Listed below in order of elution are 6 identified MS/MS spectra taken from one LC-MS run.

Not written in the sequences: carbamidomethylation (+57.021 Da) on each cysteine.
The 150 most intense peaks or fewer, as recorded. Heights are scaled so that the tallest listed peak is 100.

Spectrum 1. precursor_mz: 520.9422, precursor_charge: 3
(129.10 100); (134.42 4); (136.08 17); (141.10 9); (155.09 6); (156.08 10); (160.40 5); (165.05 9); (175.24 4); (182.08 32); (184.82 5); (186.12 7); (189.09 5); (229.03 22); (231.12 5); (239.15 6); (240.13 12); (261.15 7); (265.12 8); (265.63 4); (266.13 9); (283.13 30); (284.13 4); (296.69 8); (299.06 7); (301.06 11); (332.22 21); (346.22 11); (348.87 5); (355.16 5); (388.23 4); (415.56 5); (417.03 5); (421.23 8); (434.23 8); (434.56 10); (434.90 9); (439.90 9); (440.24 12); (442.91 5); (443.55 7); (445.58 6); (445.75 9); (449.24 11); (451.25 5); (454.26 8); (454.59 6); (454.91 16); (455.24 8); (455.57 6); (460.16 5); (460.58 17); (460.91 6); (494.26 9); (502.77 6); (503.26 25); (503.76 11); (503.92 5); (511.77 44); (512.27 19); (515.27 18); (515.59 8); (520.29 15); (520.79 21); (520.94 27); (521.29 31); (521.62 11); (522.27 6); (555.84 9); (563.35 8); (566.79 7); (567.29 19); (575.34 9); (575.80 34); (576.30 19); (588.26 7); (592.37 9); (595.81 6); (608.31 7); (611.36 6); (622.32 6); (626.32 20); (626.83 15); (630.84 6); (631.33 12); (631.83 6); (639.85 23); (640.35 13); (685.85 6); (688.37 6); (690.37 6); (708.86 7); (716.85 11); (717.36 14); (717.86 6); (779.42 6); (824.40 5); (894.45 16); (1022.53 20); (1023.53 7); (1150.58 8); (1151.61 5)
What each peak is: y1 +Y at 182.08, y2 +T at 283.13, y12(2+) at 716.85, b2 +KG at 186.12, b5 +LRH at 592.37, b5(2+) at 296.69, b6(2+) +V at 346.22, b8(2+) +TD at 454.26, b9 +D at 1022.53, b9(2+) at 511.77, b10 +Q at 1150.58, b10(2+) at 575.80, b11(2+) +K at 639.85, b12(2+) +T at 690.37, y2-18 at 265.12, b3-18(2+) at 141.10, b5-17 at 575.34, b7-17(2+) at 388.23, b8-17(2+) at 445.75, b9-18(2+) at 502.77, b9-17(2+) at 503.26, b10-18(2+) at 566.79, b10-17(2+) at 567.29, b11-18(2+) at 630.84, b11-17(2+) at 631.33, parent-17(3+) at 515.27, parent(3+) at 520.94, immonium Y at 136.08, y2 iso1 at 284.13, b9-17(2+) iso1 at 503.76, b9(2+) iso1 at 512.27, b10(2+) iso1 at 576.30, b11-17(2+) iso1 at 631.83, b11(2+) iso1 at 640.35, b9 iso1 at 1023.53
Peptide call: KGLRHVTDDQKTY - confident
Mods: none; Precursor mass error: -0.5 ppm; Backbone bonds with an ion: 9 of 12; Residues whose order the peaks leave open: L3-H5, T7-D8

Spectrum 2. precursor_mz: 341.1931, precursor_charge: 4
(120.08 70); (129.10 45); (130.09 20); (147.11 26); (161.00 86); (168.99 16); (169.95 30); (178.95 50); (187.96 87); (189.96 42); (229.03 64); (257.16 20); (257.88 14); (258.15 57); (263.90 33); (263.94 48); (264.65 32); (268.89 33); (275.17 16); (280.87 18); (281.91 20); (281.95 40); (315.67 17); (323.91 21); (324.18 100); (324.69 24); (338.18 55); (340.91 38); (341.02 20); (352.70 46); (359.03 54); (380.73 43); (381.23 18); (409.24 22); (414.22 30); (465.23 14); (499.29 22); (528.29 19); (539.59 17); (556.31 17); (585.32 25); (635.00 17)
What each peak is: y1 +K at 147.11, y2 +Q at 275.17, b4 at 528.29, b4(2+) at 264.65, b5(2+) +F at 338.18, y1-18 at 129.10, y1-17 at 130.09, y2-18 at 257.16, y2-17 at 258.15, y4-18 at 499.29, y5-18 at 556.31, b7-18(2+) at 414.22, immonium F at 120.08
Peptide call: KRNEFLGELQK - probable
Mods: none; Precursor mass error: -2.2 ppm; Backbone bonds with an ion: 4 of 10; Residues whose order the peaks leave open: K1-E4, L6-L9

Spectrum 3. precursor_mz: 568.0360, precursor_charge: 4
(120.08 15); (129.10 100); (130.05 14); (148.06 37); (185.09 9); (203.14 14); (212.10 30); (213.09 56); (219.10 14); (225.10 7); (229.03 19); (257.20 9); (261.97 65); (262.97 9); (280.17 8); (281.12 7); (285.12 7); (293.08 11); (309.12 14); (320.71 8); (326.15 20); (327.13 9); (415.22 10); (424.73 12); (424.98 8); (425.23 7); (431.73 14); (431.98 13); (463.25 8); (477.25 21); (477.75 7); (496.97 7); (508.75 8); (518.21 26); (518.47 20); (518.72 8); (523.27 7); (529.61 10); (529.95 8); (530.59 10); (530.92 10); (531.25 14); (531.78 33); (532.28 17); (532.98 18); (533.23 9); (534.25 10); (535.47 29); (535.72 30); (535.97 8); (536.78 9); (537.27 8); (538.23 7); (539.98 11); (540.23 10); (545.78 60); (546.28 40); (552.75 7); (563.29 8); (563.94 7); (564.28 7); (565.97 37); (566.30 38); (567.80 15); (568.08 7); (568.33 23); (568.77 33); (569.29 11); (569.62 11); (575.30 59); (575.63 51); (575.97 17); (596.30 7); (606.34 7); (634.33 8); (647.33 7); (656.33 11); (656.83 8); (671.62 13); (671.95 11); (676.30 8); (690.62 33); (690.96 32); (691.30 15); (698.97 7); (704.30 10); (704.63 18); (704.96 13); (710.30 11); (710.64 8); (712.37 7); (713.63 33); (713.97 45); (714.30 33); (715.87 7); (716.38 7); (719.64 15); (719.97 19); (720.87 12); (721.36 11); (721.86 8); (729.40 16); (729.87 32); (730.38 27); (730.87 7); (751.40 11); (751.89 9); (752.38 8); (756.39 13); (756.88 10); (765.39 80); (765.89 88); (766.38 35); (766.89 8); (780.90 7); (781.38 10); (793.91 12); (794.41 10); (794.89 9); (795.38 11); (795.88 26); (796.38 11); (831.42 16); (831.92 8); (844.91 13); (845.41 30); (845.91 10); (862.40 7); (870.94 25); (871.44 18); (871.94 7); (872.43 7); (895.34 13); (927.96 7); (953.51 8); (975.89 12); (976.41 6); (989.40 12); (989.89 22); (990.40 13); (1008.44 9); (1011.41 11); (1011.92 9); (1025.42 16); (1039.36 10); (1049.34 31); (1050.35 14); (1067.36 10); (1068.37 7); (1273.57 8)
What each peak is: y2 +LA at 203.14, y4 +PD at 415.22, b2 +KK at 257.20, b2(2+) at 129.10, b13(2+) at 656.33, b14(2+) +F at 729.87, b15(2+) +A at 765.39, b17(2+) +PN at 870.94, b18(2+) +N at 927.96, b9-18(2+) at 463.25, b10-18(2+) at 531.78, b11-18(2+) at 575.30, b13-18(2+) at 647.33, b14-18(2+) at 720.87, b14-17(2+) at 721.36, b15-18(2+) at 756.39, b15-17(2+) at 756.88, TSH internal at 326.15, NPD internal at 327.13, PNNPD internal at 538.23, immonium F at 120.08, b10-18(2+) iso1 at 532.28, b13(2+) iso1 at 656.83, b14-17(2+) iso1 at 721.86, b15(2+) iso1 at 765.89, b15(2+) iso2 at 766.38, b15(2+) iso3 at 766.89, b17(2+) iso1 at 871.44, b17(2+) iso2 at 871.94
Peptide call: KKPNTVSTSHSGSFAPNNPDLA - probable
Mods: none; Precursor mass error: +0.6 ppm; Backbone bonds with an ion: 7 of 21; Residues whose order the peaks leave open: P3-S13, P16-N17, P19-D20, L21-A22

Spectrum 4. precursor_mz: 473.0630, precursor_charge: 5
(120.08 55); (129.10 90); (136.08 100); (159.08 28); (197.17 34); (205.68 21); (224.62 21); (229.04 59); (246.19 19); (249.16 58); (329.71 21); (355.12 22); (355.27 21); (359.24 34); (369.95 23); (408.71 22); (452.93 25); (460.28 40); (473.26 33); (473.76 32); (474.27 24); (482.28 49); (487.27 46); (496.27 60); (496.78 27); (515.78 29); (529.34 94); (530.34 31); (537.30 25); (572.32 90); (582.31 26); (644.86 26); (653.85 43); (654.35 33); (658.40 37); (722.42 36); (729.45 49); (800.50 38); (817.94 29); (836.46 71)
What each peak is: y5 at 658.40, y5(2+) at 329.71, y10(2+) at 572.32, y12(3+) +GR at 452.93, y14(2+) +DY at 817.94, b3 +KLL at 355.27, y1-18 at 129.10, immonium Y at 136.08
Peptide call: KLLVGSEDYGRDLTGVQNLRK - probable
Mods: none; Precursor mass error: -1.1 ppm; Backbone bonds with an ion: 5 of 20; Residues whose order the peaks leave open: K1-L3, V4-E7, D8-Y9, G10-R11, D12-V16, Q17-K21

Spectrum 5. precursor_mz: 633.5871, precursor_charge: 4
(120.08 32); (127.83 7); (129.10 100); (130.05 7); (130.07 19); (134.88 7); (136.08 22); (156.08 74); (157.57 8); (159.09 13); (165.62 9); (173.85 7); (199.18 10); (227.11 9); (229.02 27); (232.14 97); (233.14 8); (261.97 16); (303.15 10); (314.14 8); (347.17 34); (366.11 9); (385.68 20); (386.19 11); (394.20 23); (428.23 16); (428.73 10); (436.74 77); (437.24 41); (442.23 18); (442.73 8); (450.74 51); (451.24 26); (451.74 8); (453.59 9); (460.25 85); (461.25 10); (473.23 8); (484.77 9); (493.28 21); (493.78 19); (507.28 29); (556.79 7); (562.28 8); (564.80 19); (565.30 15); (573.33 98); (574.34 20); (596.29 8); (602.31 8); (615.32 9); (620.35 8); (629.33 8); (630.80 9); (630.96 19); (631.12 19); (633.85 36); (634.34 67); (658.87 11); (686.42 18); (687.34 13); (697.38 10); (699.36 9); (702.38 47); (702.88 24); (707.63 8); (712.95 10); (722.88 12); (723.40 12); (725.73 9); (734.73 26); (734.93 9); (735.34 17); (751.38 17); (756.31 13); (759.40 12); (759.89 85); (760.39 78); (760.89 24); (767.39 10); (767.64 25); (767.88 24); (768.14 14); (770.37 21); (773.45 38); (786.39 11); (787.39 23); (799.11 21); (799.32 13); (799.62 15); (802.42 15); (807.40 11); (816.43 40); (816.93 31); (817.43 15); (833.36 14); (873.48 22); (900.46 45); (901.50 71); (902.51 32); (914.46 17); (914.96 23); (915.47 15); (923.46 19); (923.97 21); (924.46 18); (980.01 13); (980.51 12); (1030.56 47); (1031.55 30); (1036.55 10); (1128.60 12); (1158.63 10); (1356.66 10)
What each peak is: y2 +GR at 232.14, y3 +D at 347.17, y4 +L at 460.25, y5 +L at 573.33, y6 +I at 686.42, y7 +S at 773.45, y9 +GA at 901.50, y10 +E at 1030.56, y11 +K at 1158.63, y13(2+) +GT at 658.87, y14(2+) +S at 702.38, y15(2+) +D at 759.89, y16(2+) +I at 816.43, b6 at 787.39, b6(2+) at 394.20, b7 +L at 900.46, b7(2+) at 450.74, b8(2+) +I at 507.28, b9 +D at 1128.60, b9(2+) at 564.80, b12(2+) +SGT at 687.34, b13(2+) +K at 751.38, b17(2+) at 923.46, b18(2+) +I at 980.01, b19(2+) +L at 1036.55, b21(3+) +LD at 767.39, b6-17 at 770.37, b6-17(2+) at 385.68, b7-17(2+) at 442.23, b12-17 at 1356.66, b14-17(2+) at 807.40, b17-18(2+) at 914.46, b17-17(2+) at 914.96, a6 at 759.40, parent-17(4+) at 629.33, y2 iso1 at 233.14, b6-17(2+) iso1 at 386.19, b7-17(2+) iso1 at 442.73, b7(2+) iso1 at 451.24, b7(2+) iso2 at 451.74, y4 iso1 at 461.25, b9(2+) iso1 at 565.30, y5 iso1 at 574.34, y14(2+) iso1 at 702.88, y15(2+) iso1 at 760.39, y15(2+) iso2 at 760.89, y16(2+) iso1 at 816.93, y16(2+) iso2 at 817.43, y9 iso1 at 902.51, b18(2+) iso1 at 980.51, y10 iso1 at 1031.55
Peptide call: KERVCNLIDSGTKEGASILLDGR - confident
Mods: only the fixed ones; Precursor mass error: +0.8 ppm; Backbone bonds with an ion: 14 of 22; Residues whose order the peaks leave open: K1-N6, G11-T12, G15-A16, G22-R23

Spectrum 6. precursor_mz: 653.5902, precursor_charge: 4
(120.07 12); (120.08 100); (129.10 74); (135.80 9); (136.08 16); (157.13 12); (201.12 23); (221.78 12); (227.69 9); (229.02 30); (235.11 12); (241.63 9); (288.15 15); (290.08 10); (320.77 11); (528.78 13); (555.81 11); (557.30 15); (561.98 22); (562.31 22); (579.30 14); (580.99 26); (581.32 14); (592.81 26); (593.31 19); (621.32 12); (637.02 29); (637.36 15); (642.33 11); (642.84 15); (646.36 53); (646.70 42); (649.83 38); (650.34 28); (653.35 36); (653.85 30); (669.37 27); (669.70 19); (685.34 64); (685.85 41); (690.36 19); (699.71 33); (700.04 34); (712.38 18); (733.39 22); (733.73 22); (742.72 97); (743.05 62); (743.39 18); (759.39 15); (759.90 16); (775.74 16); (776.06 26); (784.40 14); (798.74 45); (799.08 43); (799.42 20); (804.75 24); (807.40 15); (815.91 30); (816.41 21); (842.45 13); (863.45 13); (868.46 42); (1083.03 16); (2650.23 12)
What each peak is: y1 +T at 120.07, y8 at 868.46, b2(2+) +KK at 129.10, b9(2+) at 528.78, b10(2+) +Q at 592.81, b11(2+) +N at 649.83, b12(2+) +A at 685.34, b14(2+) +FN at 815.91, b14-17(2+) at 807.40, b15-18(2+) at 863.45, immonium F at 120.08, immonium Y at 136.08, b10(2+) iso1 at 593.31, b14(2+) iso1 at 816.41
Peptide call: KKSNAHYNLQNAFNLAEQHLGLT - probable
Mods: none; Precursor mass error: +0.5 ppm; Backbone bonds with an ion: 8 of 22; Residues whose order the peaks leave open: S3-L9, F13-N14, A16-L22

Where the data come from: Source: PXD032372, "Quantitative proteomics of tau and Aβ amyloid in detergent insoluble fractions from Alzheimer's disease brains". Sampled organism(s): Homo sapiens. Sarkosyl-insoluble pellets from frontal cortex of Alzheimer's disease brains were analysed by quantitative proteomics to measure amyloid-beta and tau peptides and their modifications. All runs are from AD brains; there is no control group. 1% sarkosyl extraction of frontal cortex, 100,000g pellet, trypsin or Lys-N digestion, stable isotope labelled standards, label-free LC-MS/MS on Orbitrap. Conditions of this sample: material: frontal cortex; clinical group: Alzheimer's disease. The proteins underwent Lys-N digestion. Fragmentation by HCD; spectra measured on Orbitrap Eclipse.